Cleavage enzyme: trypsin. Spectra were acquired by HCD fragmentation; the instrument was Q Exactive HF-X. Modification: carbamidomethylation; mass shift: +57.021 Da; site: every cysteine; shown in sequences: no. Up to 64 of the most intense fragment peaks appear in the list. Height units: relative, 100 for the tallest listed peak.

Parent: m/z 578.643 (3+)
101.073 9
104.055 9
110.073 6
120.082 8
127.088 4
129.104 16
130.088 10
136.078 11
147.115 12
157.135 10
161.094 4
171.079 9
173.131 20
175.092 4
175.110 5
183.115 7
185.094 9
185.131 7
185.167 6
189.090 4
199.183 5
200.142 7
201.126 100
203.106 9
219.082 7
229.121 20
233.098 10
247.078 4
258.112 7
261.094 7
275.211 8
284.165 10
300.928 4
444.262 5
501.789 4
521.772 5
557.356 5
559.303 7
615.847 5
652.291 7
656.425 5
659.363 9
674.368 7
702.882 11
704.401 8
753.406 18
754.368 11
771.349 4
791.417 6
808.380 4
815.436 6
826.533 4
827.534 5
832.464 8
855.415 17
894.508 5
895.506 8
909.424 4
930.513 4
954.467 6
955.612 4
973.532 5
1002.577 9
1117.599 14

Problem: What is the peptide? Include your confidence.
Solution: DLTSSIDGLQNSEVKK
Assignment confidence: 99%
Also possible: none found

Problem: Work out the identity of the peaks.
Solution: [(101.073, "imm. Q"), (129.104, "y1-18"), (130.088, "y1-17"), (147.115, "y1"), (161.094, "int TS-28"), (171.079, "int TS-18"), (189.090, "int TS"), (201.126, "a2"), (229.121, "b2"), (275.211, "y2"), (501.789, "y9^2"), (559.303, "y10^2"), (615.847, "y11^2"), (659.363, "y12^2"), (702.882, "y13^2"), (704.401, "y6"), (753.406, "y14^2"), (815.436, "y7-17"), (832.464, "y7"), (1002.577, "y9"), (1117.599, "y10")]

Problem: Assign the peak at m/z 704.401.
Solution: The identity of the m/z 704.401 peak is y6: the last 6 residues (NSEVKK), charge 1+.

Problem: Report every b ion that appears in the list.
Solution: b2.